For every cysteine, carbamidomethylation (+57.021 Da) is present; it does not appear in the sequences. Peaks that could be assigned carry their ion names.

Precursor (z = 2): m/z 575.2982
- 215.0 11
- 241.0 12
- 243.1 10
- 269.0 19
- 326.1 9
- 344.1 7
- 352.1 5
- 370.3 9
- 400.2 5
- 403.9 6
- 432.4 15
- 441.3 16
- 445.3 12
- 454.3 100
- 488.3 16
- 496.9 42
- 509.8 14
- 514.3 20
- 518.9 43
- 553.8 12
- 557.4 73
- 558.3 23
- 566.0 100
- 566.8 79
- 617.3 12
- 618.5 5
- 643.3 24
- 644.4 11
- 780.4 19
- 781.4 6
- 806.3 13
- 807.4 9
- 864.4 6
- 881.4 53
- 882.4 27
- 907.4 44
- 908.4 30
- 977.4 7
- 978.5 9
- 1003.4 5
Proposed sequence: no reliable match

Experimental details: Biological source: Homo sapiens. The peptides come from proteins digested with trypsin. Fragment tolerance: 0.5 m/z.